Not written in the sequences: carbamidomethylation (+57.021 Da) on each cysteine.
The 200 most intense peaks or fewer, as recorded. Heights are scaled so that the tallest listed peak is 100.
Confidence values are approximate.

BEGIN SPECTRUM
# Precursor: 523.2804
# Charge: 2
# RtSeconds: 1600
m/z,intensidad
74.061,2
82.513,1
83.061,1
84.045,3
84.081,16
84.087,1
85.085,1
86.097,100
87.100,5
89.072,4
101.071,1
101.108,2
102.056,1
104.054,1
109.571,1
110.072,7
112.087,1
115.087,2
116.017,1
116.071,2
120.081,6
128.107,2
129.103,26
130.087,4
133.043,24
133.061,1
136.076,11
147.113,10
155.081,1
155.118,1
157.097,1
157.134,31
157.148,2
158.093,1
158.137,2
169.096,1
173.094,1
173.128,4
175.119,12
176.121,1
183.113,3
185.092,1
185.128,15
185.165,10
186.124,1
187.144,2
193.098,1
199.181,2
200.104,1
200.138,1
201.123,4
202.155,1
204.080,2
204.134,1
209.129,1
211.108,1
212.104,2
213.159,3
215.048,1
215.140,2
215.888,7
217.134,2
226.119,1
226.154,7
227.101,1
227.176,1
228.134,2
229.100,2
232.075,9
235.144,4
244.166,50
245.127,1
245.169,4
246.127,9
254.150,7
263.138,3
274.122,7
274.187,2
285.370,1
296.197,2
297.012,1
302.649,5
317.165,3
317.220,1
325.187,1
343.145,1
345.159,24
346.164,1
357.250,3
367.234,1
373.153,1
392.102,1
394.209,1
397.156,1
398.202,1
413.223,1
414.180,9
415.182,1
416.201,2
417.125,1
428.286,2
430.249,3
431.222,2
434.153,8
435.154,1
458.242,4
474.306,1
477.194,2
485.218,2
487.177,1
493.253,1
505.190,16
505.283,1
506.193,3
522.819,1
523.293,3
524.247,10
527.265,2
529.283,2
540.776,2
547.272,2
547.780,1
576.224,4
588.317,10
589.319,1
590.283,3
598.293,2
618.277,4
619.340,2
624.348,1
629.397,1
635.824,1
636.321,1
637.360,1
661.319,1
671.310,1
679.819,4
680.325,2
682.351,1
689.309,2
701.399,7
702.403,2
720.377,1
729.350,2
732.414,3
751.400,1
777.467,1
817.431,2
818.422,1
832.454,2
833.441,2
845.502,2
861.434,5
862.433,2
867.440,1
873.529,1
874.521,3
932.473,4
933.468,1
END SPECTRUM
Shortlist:
1. LACLCAIPK [confident]
Molecular formula: C45H80N12O12S2
Theoretical neutral mass: 1044.5460 Da
Share of listed intensity explained: 63%
Backbone bonds with an ion: 8 of 8
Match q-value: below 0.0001
Precursor neutral mass: 1044.546 Da
Order not fixed by the main ion series: none
Annotated peaks:
- 86.097: imm. L/I
- 244.166: y(2)
- 157.134: a(2)
- 129.103: y(1)-H2O
- 345.159: b(3)
- 133.043: imm. C(cam)
- 505.190: internal ACLC
- 84.081: imm. K-NH3
- 185.128: b(2)
- 588.317: y(5)
- 147.113: y(1)
- 246.127: internal CL-CO
- 232.075: internal AC
- 434.153: internal CLC
- 274.122: internal CL
- 226.154: y(2)-H2O
- 701.399: y(6)
- 861.434: y(7)
- 87.100: imm. L/I isotope
- 458.242: b(4)
- 245.169: y(2) isotope
- 618.277: b(5)
- 130.087: y(1)-NH3
- 932.473: y(8)
- 357.250: y(3)
- 590.283: a(5)
- 506.193: internal ACLC isotope
- 317.165: a(3)
- 430.249: a(4)
- 428.286: y(4)
- 101.108: imm. K
- 702.403: y(6) isotope
- 431.222: y(7) 2+
- 689.309: b(6)
- 158.137: a(2) isotope
- 862.433: y(7) isotope
- 204.080: internal AC-CO
- 346.164: b(3) isotope
- 589.319: y(5) isotope
- 435.154: internal CLC isotope
- 933.468: y(8) isotope
- 661.319: a(6)
- 85.085: imm. K-NH3 isotope

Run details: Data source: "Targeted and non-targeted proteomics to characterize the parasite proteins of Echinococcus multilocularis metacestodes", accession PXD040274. Species: Echinococcus multilocularis. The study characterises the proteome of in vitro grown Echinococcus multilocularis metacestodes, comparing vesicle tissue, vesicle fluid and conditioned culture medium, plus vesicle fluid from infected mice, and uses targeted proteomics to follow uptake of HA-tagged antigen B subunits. Conditions of this sample: material: metacestode vesicle tissue; method: nanoLC C18, Q Exactive, data-dependent label-free. Digestion was done with trypsin. Fragmentation type: HCD.